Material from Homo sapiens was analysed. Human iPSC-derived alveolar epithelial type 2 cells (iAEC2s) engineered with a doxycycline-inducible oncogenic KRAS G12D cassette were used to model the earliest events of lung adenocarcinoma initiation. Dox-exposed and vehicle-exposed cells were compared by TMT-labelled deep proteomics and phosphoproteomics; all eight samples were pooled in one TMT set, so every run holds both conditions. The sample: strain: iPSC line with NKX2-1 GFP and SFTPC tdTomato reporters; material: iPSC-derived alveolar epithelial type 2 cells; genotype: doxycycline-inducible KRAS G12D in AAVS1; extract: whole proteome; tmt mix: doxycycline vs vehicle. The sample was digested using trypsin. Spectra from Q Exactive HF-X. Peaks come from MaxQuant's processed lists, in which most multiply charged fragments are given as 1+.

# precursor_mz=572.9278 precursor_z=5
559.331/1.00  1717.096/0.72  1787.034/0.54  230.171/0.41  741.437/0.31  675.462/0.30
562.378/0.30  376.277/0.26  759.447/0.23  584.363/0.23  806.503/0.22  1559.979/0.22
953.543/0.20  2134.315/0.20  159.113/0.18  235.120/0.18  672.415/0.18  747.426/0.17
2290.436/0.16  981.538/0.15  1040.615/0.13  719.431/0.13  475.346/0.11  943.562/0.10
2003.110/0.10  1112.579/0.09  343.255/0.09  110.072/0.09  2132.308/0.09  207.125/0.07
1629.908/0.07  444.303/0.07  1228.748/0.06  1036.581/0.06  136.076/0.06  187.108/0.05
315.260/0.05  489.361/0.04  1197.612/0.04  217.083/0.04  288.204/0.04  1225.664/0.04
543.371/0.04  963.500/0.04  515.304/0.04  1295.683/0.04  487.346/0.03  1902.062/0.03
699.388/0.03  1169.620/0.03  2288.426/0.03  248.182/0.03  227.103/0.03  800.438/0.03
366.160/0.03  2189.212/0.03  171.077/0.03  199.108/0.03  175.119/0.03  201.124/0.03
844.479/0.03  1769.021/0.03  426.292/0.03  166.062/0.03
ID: [TMT6plex]-LTDISVTDPEK[TMT6plex]YPHMLSVK[TMT6plex] 99%
Mods: a TMT 6/10/11-plex tag on the N-terminus, a TMT 6/10/11-plex tag on K11 and a TMT 6/10/11-plex tag on K19 | Formula: C121[13C]12H217N26[15N]3O37S | Calculated mass: 2859.6025 Da | Precursor error: +0.1 ppm | Cleavages seen: 15 of 18 | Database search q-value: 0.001 | Protein: U6 snRNA-associated Sm-like protein LSm2 (LSM2, Q9Y333) | Residues: 40-58 | Residues the ladder does not order: P9-Y12
Explained peaks:
559.331/1.00(b3)  1717.096/0.72(?)  1787.034/0.54(y11)  230.171/0.41(tag ion)  741.437/0.31(b5-H2O)  675.462/0.30(y4)
562.378/0.30(y3)  376.277/0.26(y1)  759.447/0.23(b5)  584.363/0.23(PEK[TMT6plex] internal)  806.503/0.22(y5)  1559.979/0.22(?)
953.543/0.20(?)  2134.315/0.20(?)  159.113/0.18(SV-CO internal)  235.120/0.18(PH internal)  672.415/0.18(b4)  747.426/0.17(PEK[TMT6plex]Y internal)
2290.436/0.16(?)  981.538/0.15(PEK[TMT6plex]YPH internal)  1040.615/0.13(y7)  719.431/0.13(?)  475.346/0.11(y2)  943.562/0.10(y6)
2003.110/0.10(y13)  1112.579/0.09(?)  343.255/0.09(b1)  110.072/0.09(H immonium)  2132.308/0.09(?)  207.125/0.07(PH-CO internal)
1629.908/0.07(?)  444.303/0.07(b2)  1228.748/0.06(?)  1036.581/0.06(?)  136.076/0.06(Y immonium)  187.108/0.05(SV internal)
315.260/0.05(a1)  489.361/0.04(?)  1197.612/0.04(?)  217.083/0.04(TD internal)  288.204/0.04(?)  1225.664/0.04(?)
543.371/0.04(?)  963.500/0.04(?)  515.304/0.04(?)  1295.683/0.04(?)  487.346/0.03(?)  1902.062/0.03(y12)
699.388/0.03(DPEK[TMT6plex] internal)  1169.620/0.03(?)  2288.426/0.03(?)  248.182/0.03(?)  227.103/0.03(PE internal)  800.438/0.03(?)
366.160/0.03(PHM internal)  2189.212/0.03(y15)  171.077/0.03(?)  199.108/0.03(PE-CO internal)  175.119/0.03(?)  201.124/0.03(IS internal)
844.479/0.03(PEK[TMT6plex]YP internal)  1769.021/0.03(y11-H2O)  426.292/0.03(b2-H2O)  166.062/0.03(?)